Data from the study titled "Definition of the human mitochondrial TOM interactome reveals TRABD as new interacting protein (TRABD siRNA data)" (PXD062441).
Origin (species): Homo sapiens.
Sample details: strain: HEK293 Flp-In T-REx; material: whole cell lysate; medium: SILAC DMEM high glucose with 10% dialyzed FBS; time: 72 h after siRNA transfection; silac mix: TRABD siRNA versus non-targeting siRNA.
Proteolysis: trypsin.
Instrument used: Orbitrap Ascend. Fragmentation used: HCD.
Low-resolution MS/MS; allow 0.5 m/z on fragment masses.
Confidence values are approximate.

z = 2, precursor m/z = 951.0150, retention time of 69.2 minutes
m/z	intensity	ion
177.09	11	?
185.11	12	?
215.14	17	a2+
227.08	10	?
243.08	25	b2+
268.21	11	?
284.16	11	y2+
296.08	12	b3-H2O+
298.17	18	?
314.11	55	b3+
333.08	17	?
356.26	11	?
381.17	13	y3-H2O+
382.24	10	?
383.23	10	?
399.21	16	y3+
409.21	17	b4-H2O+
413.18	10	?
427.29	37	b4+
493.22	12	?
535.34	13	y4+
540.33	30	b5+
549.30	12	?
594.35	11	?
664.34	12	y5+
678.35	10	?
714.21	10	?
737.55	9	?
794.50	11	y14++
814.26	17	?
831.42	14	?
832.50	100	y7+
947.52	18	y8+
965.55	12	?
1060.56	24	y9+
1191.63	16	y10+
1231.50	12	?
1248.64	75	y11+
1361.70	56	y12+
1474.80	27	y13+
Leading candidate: ELAILLGMLDPAEK[Label:13C(6)15N(2)]DEK[Label:13C(6)15N(2)]
ID confidence: confident
Also possible: -
Monoisotopic mass: 1900.0198 Da; Mass error: -2.3 ppm; Intensity explained: 71%; Backbone bonds with an ion: 13 of 16; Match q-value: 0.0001; Organism: Homo sapiens; Order taken from the database: E1-L2, P11-A12, E16-K17